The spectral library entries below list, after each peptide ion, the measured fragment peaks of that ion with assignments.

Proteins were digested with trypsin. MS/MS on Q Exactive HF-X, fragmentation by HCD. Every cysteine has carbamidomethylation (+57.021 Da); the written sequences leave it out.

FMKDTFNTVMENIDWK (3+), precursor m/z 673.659
104.054, 18 imm M
120.083, 61 imm F
129.104, 22 y1-H2O
141.104, 9
147.115, 15 y1
159.094, 9 imm W
173.131, 14 internal-TV-CO
198.090, 8
201.126, 11 internal-TV
203.121, 26
251.125, 37 a2
261.094, 10 internal-ME
279.120, 12 b2
333.196, 58 y2
343.166, 8 internal-NID
375.137, 12 internal-MEN
434.195, 7 b7-NH3++
448.225, 28 y3
470.227, 7
484.227, 28 b8-H2O++
493.234, 13 b8++
519.764, 16
520.262, 16
524.293, 16
561.316, 9 y4
603.250, 11
675.356, 25 y5
689.334, 13
690.328, 8 y11-NH3++
707.344, 7
770.365, 13 b6
804.399, 36 y6
812.369, 7
884.407, 13 b7
935.441, 100 y7
945.565, 11
967.445, 18 b8-H2O
985.457, 15 b8
1034.511, 16 y8
1047.576, 13
Confidence: 99%

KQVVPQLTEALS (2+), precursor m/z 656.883
129.104, 11
143.120, 83
171.115, 31
175.121, 22
183.152, 9
199.183, 100
201.126, 14 y2-H2O
215.142, 19
219.136, 14 y2
226.122, 14
227.178, 69
243.137, 20
245.080, 16
248.164, 11
312.159, 11
339.207, 17 b3-NH3
356.224, 58
378.709, 13
438.775, 23 b8-H2O++
441.202, 12
447.782, 11 b8++
455.303, 59 b4
503.298, 21 b9-H2O++
540.276, 11
551.290, 11
569.300, 10 internal-PQLTE
571.391, 11
640.337, 16 internal-PQLTEA
642.907, 15
680.421, 16 b6
756.410, 59
793.509, 12 b7
821.487, 29
843.443, 64
956.529, 35
971.602, 21
1023.599, 13 b9
1084.687, 17
1085.566, 50
1094.635, 35 b10
Confidence: 90%

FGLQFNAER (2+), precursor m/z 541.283
101.073, 25 imm Q
120.083, 76 imm F
129.104, 16
131.120, 10
143.120, 9
147.115, 15
175.121, 18 y1
177.104, 8 a2
185.168, 29
199.183, 100
205.100, 25 b2
213.162, 9
226.157, 8
227.179, 22
242.154, 32
244.169, 46
257.129, 9
318.184, 10 b3
353.186, 13
355.239, 9
357.255, 17
370.212, 17
418.759, 31
481.248, 12
483.300, 8
485.313, 12
489.248, 25 y4
593.346, 8
594.330, 10
598.402, 17
636.319, 68 y5
726.462, 21
746.405, 9
747.363, 15
764.379, 52 y6
837.497, 23
854.521, 41
868.398, 23
877.463, 15 y7
934.490, 26 y8
Confidence: 99%

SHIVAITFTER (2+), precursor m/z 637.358
120.083, 13 imm F
129.104, 8
143.120, 9 internal-VA-CO
147.115, 9
171.115, 16 internal-VA
175.121, 10 y1
183.116, 7
186.126, 27
197.106, 8 a2
200.142, 62
208.075, 10
214.122, 12
225.101, 100 b2
228.137, 16
242.153, 24
249.075, 7
263.106, 8
297.159, 8
334.144, 7
338.187, 54 b3
396.145, 8
437.258, 10 b4
508.295, 8 b5
514.774, 11
518.283, 8
533.313, 9
653.334, 10 y5
718.408, 10
766.420, 12 y6
789.445, 12
806.430, 9
837.457, 33 y7
845.472, 9
918.491, 16
936.527, 54 y8
992.495, 18
1029.527, 11
1046.551, 21
1049.614, 39 y9
1059.600, 13
Confidence: 99%